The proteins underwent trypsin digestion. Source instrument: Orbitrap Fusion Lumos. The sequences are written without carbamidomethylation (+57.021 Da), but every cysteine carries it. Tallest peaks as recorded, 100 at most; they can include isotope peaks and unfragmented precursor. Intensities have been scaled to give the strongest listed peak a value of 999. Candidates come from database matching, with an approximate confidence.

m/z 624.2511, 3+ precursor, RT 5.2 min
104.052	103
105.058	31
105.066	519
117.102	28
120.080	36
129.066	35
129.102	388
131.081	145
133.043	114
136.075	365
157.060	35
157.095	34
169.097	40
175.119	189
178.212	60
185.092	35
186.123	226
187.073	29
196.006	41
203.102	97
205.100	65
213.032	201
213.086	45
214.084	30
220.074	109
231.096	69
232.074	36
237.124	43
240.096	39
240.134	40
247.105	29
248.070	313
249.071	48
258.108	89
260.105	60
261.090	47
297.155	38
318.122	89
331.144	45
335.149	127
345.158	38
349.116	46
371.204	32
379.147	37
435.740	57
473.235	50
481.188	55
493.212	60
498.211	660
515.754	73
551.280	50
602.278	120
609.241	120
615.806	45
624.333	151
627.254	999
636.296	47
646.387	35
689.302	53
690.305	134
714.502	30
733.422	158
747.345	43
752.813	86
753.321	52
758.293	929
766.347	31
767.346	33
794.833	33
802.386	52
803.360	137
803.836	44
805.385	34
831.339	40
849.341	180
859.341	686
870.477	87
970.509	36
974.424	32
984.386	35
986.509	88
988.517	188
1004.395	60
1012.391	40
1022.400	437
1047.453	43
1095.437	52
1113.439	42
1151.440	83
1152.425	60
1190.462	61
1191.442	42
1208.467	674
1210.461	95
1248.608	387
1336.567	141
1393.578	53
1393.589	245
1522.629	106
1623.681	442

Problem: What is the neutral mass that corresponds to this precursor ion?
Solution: Computed: 1869.731 Da. Method: (m/z − 1.00728) × 3.

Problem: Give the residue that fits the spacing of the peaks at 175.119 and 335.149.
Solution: The step is 160.030; cysteine (C) with carbamidomethylation has residue mass 160.031 and matches it.

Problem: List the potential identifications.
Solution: SCTEGKGEYTMEYCR
Conf.: confident, 99%

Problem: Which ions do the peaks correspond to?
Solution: 104.052: Imm-M; 133.043: Imm-C(cam); 136.075: Imm-Y; 175.119: y1; 186.123: GK internal; 187.073: EG internal; 203.102: TE-CO internal; 213.086: TE-H2O internal; 220.074: a2; 231.096: TE internal; 248.070: b2; 249.071: b2+i; 261.090: ME internal; 318.122: y2-NH3; 335.149: y2; 349.116: b3; 481.188: y3-NH3; 498.211: y3; 609.241: y4-H2O; 627.254: y4; 752.813: y12-H2O^2; 753.321: y12-H2O^2+i; 758.293: y5; 803.836: y13-NH3^2; 831.339: b8-H2O; 849.341: b8; 859.341: y6; 1004.395: y7-H2O; 1012.391: b9; 1022.400: y7; 1095.437: b10-H2O; 1113.439: b10; 1151.440: y8; 1190.462: y9-H2O; 1191.442: y9-NH3; 1208.467: y9; 1336.567: y10; 1393.589: y11; 1522.629: y12; 1623.681: y13

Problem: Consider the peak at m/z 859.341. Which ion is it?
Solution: It is y6 at m/z 859.341: the last 6 residues (TMEYCR), charge 1+.